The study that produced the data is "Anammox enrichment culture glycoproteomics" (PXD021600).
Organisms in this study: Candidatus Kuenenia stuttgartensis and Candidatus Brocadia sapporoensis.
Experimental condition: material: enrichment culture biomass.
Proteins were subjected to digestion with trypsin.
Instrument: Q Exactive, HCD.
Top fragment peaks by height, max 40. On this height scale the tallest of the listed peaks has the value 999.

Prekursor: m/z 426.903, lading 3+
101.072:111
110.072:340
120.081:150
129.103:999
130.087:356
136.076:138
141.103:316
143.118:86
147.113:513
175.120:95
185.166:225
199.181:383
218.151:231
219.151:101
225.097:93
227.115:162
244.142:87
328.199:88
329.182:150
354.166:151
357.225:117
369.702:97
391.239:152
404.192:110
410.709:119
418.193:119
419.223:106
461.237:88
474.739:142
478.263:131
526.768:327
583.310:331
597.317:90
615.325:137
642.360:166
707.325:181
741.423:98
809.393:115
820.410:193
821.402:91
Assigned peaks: 129.10 [y1-18]; 147.11 [y1]; 199.18 [a2]; 130.09 [y1-17]; 110.07 [Imm-H]; 583.31 [y10^2]; 526.77 [y9^2]; 218.15 [y2]; 329.18 [y3-17]; 474.74 [y8-17^2]; 357.23 [LSR internal]; 809.39 [y7]; 101.07 [Imm-Q]; 461.24 [y4]; 328.20 [y3-18]
Possible peptides:
1. ILSRPHNDQAK [near certain, 99%]
PTMs: none
Cleavages seen: 6 of 10
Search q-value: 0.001
From protein: Serine hydroxymethyltransferase (glyA, A0A2C9CE24)
Position in protein: 383-393
Order taken from the database: S3-R4, P5-N7, D8-Q9